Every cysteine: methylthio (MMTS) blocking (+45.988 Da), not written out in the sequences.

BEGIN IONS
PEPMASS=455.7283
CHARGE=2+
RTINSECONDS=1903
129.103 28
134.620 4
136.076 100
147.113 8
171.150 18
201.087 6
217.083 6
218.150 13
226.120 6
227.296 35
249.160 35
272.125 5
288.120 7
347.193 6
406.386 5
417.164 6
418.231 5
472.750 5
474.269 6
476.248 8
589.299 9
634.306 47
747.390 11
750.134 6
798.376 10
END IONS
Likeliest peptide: YLSEAEAK
How sure: 0.99
Elemental formula: C40H63N9O15
Theoretical neutral mass: 909.4444 Da
Precursor mass error: -2.5 ppm
Matched intensity: 72%
Neutral mass: 909.442 Da
Labelled peaks: 147.113 is y1; 218.150 is y2; 347.193 is y3; 418.231 is y4; 634.306 is y6; 747.390 is y7; 129.103 is y1-H2O; 249.160 is a2; 201.087 is int EA; 217.083 is int SE; 272.125 is int AEA; 288.120 is int SEA; 417.164 is int SEAE; 136.076 is imm Y

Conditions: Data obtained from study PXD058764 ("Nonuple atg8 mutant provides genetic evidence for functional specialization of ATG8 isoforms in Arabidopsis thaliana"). Sample: Arabidopsis thaliana. Conditions of this sample: strain: Col-0; material: seedlings, 7-day-old; extract: streptavidin pull-down of biotinylated proteins, on-bead trypsin digest. Proteins were subjected to digestion with trypsin. Mass spectrometer Orbitrap Exploris 480, fragmentation HCD.